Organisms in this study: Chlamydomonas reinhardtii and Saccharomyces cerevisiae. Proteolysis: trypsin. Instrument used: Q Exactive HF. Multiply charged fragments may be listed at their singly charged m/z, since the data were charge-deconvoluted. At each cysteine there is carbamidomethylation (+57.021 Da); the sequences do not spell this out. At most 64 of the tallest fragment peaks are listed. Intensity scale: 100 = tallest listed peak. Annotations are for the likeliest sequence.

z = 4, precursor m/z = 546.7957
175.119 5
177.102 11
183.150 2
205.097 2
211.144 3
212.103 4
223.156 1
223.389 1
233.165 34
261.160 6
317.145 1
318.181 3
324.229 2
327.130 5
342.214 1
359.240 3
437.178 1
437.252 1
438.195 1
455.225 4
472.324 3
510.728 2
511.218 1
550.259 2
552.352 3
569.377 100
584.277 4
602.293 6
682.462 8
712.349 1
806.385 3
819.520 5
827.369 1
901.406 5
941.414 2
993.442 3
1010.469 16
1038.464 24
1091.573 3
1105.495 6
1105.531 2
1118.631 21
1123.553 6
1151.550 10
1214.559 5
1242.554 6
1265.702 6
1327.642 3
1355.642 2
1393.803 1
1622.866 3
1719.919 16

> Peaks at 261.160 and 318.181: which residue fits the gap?
gap=57.021; residue=glycine (G); residue mass=57.021

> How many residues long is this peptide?
A total of 19 residues.

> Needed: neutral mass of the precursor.
Mass (neutral) 2183.154 Da, computed as (m/z − 1.00728) × 4.

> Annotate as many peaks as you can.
{"y5": 569.377, "a2": 233.165, "y10": 1118.631, "y15": 1719.919, "GF-CO internal": 177.102, "y6": 682.462, "y11": 1265.702, "b2": 261.160, "PNDKF internal": 602.293, "y7": 819.520, "y1": 175.119, "PND internal": 327.130, "PN internal": 212.103, "PNDK internal": 455.225, "y4": 472.324, "b3": 318.181, "y3": 359.240, "y5-NH3": 552.352, "IP internal": 211.144, "y14": 1622.866, "IPL internal": 324.229, "IP-CO internal": 183.150, "GF internal": 205.097, "PSDHI internal": 550.259, "PSDH internal": 437.178, "y12": 1393.803, "y3-NH3": 342.214}

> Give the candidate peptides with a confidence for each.
FIGFPNDKFPSDHIPLLAR [near certain]

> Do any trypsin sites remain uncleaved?
Cleavage did not occur after K8; the total is 1.

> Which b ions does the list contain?
b2 and b3.

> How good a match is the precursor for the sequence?
Error +0.4 ppm vs. calculated m/z 546.7955.